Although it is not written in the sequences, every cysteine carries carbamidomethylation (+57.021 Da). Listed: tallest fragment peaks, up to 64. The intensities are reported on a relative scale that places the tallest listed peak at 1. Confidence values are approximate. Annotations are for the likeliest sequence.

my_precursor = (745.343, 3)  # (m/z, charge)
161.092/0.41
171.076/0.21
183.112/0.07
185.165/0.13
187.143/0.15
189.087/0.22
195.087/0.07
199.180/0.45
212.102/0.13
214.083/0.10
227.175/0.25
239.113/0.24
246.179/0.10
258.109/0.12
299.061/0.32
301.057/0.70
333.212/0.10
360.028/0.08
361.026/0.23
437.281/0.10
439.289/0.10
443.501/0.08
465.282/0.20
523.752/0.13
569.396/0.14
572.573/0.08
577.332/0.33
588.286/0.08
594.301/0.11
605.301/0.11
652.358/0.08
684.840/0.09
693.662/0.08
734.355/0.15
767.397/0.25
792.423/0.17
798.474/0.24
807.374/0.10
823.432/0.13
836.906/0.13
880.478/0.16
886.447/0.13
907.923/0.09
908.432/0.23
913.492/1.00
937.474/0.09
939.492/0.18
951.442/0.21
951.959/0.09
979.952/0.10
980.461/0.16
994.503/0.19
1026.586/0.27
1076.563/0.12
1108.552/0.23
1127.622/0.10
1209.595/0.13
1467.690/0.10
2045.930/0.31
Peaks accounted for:
| m/z | ion |
|---|---|
| 246.179 | y2 |
| 333.212 | y3 |
| 577.332 | y5 |
| 792.423 | y7 |
| 939.492 | y8 |
| 907.923 | y16 2+ |
| 951.442 | y17 2+ |
| 979.952 | y18 2+ |
| 2045.930 | y19 |
| 189.087 | b2 |
| 171.076 | b2-H2O |
| 258.109 | b3-H2O |
| 161.092 | a2 |
| 980.461 | y18 2+ 13C |
Peptide call: TSSGSGSGFFDQHFSQPFSVK, 0.99
Mods: none
Bonds covered: 9 of 20
Measured neutral mass: 2233.007 Da
Order not fixed by the main ion series: T1-S2, G6-H13, S15-Q16, P17-F18, V20-K21

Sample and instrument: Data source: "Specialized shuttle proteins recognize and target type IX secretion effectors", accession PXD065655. Source species: Flavobacterium johnsoniae. Sample details: strain: CJ1827 (streptomycin-resistant derivative of ATCC 17061); material: cell lysate; medium: Casitone Yeast Extract (CYE); extract: anti-GFP co-immunoprecipitation after DSSO cross-linking. Digestion protease: trypsin. Spectra were acquired on Q Exactive Plus. Where isotope peaks gave a fragment's charge, it was converted to its singly charged m/z.